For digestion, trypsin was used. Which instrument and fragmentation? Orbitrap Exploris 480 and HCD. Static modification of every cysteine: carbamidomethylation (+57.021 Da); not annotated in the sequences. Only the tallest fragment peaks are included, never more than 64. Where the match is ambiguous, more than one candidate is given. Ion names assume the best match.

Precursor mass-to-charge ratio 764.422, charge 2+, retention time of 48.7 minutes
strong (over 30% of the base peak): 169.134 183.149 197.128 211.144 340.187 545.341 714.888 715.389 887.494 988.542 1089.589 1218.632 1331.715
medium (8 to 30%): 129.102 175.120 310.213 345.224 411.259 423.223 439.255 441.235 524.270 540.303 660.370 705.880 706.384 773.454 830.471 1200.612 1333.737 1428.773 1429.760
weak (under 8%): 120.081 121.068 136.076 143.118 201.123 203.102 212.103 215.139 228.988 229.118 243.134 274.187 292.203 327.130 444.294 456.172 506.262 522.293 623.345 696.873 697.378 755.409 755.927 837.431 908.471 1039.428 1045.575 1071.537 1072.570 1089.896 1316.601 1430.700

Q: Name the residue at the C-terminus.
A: Residue: arginine (R).

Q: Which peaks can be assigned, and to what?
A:
m/z 169.134: a2
m/z 175.120: y1
m/z 183.149: int(PL-CO)
m/z 197.128: b2
m/z 201.123: int(TV)
m/z 203.102: int(TT)
m/z 211.144: int(PL)
m/z 215.139: int(LE-CO)
m/z 229.118: int(LD)
m/z 243.134: int(LE)
m/z 274.187: y2
m/z 292.203: b3-H2O
m/z 310.213: b3
m/z 340.187: int(PLE)
m/z 345.224: y3
m/z 411.259: a4
m/z 439.255: b4
m/z 441.235: int(PLET)
m/z 444.294: y4
m/z 522.293: b5-H2O
m/z 540.303: b5
m/z 545.341: y5
m/z 623.345: b6-H2O
m/z 660.370: y6
m/z 705.880: y14-H2O 2+
m/z 706.384: y14-H2O 2+ isotope
m/z 714.888: y14 2+
m/z 715.389: y14 2+ isotope
m/z 773.454: y7
m/z 830.471: y8
m/z 887.494: y9
m/z 988.542: y10
m/z 1072.570: y11-NH3
m/z 1089.589: y11
m/z 1200.612: y12-H2O
m/z 1218.632: y12
m/z 1331.715: y13
m/z 1428.773: y14

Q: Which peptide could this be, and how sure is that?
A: VPLETTGGLDTVAVR 0.99

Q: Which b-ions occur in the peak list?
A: b2, b3, b4 and b5.

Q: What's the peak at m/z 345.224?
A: The ion at m/z 345.224 is y3, corresponding to the last 3 residues (AVR), charge 1+.